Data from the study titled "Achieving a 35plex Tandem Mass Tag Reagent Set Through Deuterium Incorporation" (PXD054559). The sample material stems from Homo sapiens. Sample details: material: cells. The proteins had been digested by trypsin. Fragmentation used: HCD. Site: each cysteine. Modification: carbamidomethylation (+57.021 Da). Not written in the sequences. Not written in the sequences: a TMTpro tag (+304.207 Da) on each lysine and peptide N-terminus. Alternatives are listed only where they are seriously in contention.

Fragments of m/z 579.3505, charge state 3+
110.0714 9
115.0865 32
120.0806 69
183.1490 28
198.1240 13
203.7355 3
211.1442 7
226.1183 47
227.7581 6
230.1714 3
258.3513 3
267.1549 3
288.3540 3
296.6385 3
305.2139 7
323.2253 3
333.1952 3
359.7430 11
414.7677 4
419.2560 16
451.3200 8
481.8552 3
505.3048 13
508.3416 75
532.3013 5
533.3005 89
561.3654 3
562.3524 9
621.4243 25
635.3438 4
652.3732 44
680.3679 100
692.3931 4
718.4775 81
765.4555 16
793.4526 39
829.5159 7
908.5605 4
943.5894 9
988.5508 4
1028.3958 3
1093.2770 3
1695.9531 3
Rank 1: NNFIPQPIGK
Probability correct: 99%
Modified residues: only the fixed ones
Elemental formula: C68[13C]14H132N16[15N]4O20
Monoisotopic mass: 1735.0278 Da
Error: +1.1 ppm
Intensity explained: 85%
Bonds covered: 8 of 9
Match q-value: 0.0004
Observed mass: 1735.030 Da
Residues the ladder does not order: P5-Q6
Matched peaks:
120.0806	imm. F
183.1490	IP-CO internal
198.1240	PQ-CO internal
211.1442	IP internal
226.1183	PQ internal
305.2139	intact tag
359.7430	y4++
419.2560	b1+
451.3200	y1+
505.3048	a2+
508.3416	y2+
533.3005	b2+
621.4243	y3+
652.3732	a3+
680.3679	b3+
718.4775	y4+
765.4555	a4+
793.4526	b4+
829.5159	y5-NH3+
943.5894	y6+